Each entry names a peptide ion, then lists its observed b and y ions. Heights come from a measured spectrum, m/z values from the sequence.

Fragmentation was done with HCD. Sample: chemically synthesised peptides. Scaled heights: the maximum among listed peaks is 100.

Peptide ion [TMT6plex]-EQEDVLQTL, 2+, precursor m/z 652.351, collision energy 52
132.102:12% = y1
233.150:6% = y2
359.213:31% = b1
487.271:22% = b2
616.314:18% = b3
731.341:100% = b4
830.409:5% = b5

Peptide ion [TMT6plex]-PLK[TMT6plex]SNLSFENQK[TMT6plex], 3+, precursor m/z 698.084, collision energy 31
376.276:79% = y1
399.286:29% = b3^2+
440.307:12% = b2
442.802:21% = b4^2+
499.824:88% = b5^2+
504.334:33% = y2
556.366:88% = b6^2+
599.882:100% = b7^2+
618.377:79% = y3
673.416:46% = b8^2+
737.937:79% = b9^2+
747.420:54% = y4
794.959:38% = b10^2+
797.565:4% = b3
826.972:17% = y10^2+
858.988:21% = b11^2+
883.514:8% = y11^2+
894.488:58% = y5
981.520:62% = y6
998.640:12% = b5
1094.604:17% = y7
1111.724:8% = b6
1198.756:8% = b7
1208.647:8% = y8
1295.679:12% = y9

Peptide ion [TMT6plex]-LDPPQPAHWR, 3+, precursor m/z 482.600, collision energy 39
175.119:10% = y1
249.632:5% = y3^2+
285.151:1% = y4^2+
333.677:5% = y5^2+
343.254:9% = b1
361.198:7% = y2
458.281:100% = b2
494.759:2% = y8^2+
498.257:10% = y3
552.273:1% = y9^2+
555.334:56% = b3
569.294:9% = y4
666.347:54% = y5
780.445:3% = b5
794.406:2% = y6
891.458:2% = y7

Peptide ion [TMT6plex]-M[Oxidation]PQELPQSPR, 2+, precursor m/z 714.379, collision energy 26
175.119:3% = y1
272.172:5% = y2
359.204:3% = y3
377.206:74% = b1
526.280:6% = y9^2+
584.315:16% = y5
602.317:2% = b3
697.399:33% = y6
731.360:22% = b4
826.442:4% = y7
844.444:22% = b5
1051.553:100% = y9
1069.555:7% = b7
1156.587:8% = b8

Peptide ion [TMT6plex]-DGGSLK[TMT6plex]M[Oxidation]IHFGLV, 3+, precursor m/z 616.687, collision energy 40
118.086:1% = y1
231.170:9% = y2
345.197:9% = b1
402.219:2% = b2
435.260:2% = y4
459.240:4% = b3
508.811:100% = b6^2+
546.272:20% = b4
572.319:4% = y5
582.328:67% = b7^2+
595.352:3% = y8^2+
638.870:39% = b8^2+
659.356:4% = b5
707.400:5% = b9^2+
1016.614:1% = b6

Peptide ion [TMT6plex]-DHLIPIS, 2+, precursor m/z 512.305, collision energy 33
110.071:3% = Imm-H
219.134:6% = y2
316.187:49% = y3
345.197:8% = b1
354.716:16% = b4^2+
403.242:6% = b5^2+
429.271:2% = y4
482.256:49% = b2
595.340:100% = b3
708.424:85% = b4